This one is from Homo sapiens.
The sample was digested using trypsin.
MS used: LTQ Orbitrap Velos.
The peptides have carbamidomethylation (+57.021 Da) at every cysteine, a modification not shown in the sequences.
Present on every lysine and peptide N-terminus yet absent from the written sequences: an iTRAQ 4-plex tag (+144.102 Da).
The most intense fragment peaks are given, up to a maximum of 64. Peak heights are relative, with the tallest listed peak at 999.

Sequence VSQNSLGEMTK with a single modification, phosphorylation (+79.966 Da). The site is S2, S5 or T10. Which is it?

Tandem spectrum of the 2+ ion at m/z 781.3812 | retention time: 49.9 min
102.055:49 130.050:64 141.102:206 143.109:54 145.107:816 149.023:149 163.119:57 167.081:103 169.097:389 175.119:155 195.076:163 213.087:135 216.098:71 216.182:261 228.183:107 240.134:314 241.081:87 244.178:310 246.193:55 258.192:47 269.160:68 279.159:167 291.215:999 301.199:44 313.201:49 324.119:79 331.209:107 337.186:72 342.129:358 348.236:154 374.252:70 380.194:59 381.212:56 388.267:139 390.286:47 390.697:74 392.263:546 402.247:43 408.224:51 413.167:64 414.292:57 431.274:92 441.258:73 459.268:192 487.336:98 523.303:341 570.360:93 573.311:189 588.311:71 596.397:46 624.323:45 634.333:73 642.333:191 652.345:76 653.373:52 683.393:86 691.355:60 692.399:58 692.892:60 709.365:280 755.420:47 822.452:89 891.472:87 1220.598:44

The modification is assigned to S5: VSQNS(+79.97)LGEMTK. Judged by b2 at 331.209, b3 at 459.268 and b4 at 573.311, the fit is to S5 and not to S2. y2 at 392.263, y3 at 523.303 and y5 at 709.365: consistent with S5, not with T10.

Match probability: 0.99
Labelled peaks: 102.06 imm E, 216.10 internal-SQ, 216.18 a1, 244.18 b1, 291.22 y1, 313.20 b2-H2O, 331.21 b2, 374.25 y2-H2O, 392.26 y2, 431.27 a3, 441.26 b3-H2O, 459.27 b3, 523.30 y3, 573.31 b4, 634.33 y4-H2O, 642.33 b5-H3PO4, 652.35 y4, 691.36 y5-H2O, 709.37 y5, 755.42 b6-H3PO4, 822.45 y6, 891.47 y7-H3PO4, 1220.60 y10-H3PO4